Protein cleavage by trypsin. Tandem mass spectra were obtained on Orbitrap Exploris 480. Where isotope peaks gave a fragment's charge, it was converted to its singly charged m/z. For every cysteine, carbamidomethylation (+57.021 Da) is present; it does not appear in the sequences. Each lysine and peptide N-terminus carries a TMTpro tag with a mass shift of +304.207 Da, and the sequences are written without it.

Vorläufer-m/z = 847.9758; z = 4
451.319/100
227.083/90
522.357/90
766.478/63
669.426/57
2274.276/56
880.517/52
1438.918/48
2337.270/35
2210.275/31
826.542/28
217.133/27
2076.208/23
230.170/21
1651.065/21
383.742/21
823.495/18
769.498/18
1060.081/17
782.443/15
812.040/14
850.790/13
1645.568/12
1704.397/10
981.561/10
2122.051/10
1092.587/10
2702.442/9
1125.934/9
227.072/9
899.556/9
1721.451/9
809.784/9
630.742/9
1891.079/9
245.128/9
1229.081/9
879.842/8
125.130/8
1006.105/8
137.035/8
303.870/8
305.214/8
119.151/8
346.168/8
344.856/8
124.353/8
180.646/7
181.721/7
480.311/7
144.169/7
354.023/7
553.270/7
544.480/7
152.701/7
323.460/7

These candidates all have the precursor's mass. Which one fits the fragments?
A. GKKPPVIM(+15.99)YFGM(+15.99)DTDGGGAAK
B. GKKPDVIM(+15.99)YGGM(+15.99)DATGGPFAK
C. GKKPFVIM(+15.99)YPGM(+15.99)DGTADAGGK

The answer is B.

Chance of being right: 0.99
Peaks accounted for:
451.319	y(1) +K
522.357	y(2) +A
669.426	y(3) +F
766.478	y(4) +P
383.742	y(4) 2+
823.495	y(5) +G
880.517	y(6) +G
981.561	y(7) +T
1438.918	b(5)
480.311	b(5) 3+
769.498	b(6) 2+ +V
1651.065	b(7) +I
899.556	b(8) 2+ +M(+15.99)
2337.270	b(13)
2702.442	b(18)-H2O
217.133	internal PF-CO
245.128	internal PF
305.214	whole tag